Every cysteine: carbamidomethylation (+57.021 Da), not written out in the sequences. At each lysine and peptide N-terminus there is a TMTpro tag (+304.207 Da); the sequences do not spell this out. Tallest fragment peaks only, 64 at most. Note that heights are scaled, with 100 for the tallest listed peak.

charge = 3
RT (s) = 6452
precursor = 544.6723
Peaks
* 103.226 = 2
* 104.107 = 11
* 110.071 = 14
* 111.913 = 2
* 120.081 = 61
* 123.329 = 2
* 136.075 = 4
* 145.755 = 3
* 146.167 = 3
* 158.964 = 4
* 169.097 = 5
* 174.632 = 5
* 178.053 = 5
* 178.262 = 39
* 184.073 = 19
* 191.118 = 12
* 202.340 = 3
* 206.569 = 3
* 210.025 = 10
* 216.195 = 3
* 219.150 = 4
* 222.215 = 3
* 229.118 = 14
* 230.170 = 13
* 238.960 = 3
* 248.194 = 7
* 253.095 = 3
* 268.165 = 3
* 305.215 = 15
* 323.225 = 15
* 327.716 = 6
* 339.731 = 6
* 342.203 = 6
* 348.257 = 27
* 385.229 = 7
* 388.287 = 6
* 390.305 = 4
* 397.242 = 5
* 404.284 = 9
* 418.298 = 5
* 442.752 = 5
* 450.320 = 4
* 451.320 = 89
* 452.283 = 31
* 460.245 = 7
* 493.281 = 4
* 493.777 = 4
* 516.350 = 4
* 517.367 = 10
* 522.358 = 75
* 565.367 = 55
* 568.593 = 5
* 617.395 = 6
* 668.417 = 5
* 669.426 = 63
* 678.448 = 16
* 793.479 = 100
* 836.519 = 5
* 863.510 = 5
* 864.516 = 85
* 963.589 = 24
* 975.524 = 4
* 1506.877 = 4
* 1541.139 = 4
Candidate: FLLDAVFAK
Probability correct: 0.99
PTMs: only the fixed ones
Chemical formula: C67[13C]14H128N12[15N]4O18
Calculated monoisotopic mass: 1630.9944 Da
Error: +0.4 ppm
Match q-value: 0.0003
Protein match: Ubiquitin carboxyl-terminal hydrolase 47 (Usp47, Q8BY87)
Protein positions: 1141-1149
Organism: Mus musculus
Neutral mass: 1630.995 Da
Identified fragments: 451.320 -> y1, 522.358 -> y2, 669.426 -> y3, 452.283 -> b1, 565.367 -> b2, 678.448 -> b3, 793.479 -> b4, 864.516 -> b5, 963.589 -> b6, 836.519 -> a5, 229.118 -> int LD, 342.203 -> int LLD, 120.081 -> immonium F, 305.215 -> cleaved tag

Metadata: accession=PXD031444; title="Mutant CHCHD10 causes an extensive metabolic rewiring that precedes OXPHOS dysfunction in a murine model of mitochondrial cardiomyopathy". The sample is from Mus musculus. Proteins were subjected to digestion with trypsin. The instrument was Orbitrap Fusion Lumos, and the fragmentation method was HCD.